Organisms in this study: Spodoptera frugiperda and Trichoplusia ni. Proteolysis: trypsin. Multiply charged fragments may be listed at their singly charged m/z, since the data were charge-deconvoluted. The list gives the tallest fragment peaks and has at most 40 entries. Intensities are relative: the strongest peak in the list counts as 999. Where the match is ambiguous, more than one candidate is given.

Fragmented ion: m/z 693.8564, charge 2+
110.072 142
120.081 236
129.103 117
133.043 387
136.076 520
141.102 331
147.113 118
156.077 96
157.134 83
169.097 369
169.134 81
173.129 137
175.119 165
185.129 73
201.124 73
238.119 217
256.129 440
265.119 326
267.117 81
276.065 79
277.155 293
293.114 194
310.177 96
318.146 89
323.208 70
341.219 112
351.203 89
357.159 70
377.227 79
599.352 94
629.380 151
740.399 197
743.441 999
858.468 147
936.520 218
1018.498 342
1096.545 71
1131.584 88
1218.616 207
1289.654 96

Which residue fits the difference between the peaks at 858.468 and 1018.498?
The residue mass of cysteine (C) with carbamidomethylation is 160.031, which matches the gap of 160.030.

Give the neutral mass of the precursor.
The m/z less the proton mass (1.00728), all multiplied by 2, is 1385.698 Da.

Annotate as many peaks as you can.
175.119 y1 +R; 743.441 y7; 858.468 y8 +D; 1018.498 y9 +C[Carbamidomethyl]; 1131.584 y10 +I; 1218.616 y11 +S; 1289.654 y12 +A; 169.097 b2 +PA; 256.129 b3 +S; 238.119 b3-H2O; 351.203 b4-H2O; 141.102 a2; 157.134 internal AL-CO; 173.129 internal SI-CO; 185.129 internal AL; 201.124 internal SI; 276.065 internal C[Carbamidomethyl]D; 133.043 imm(C(cam))

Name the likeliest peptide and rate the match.
- PASIC[Carbamidomethyl]DPVTSALR 0.99

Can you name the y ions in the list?
y1, y7, y8, y9, y10, y11 and y12.

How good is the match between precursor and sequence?
With a calculated m/z of 693.8559, the error comes to +0.7 ppm.

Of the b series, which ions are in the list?
b2 and b3.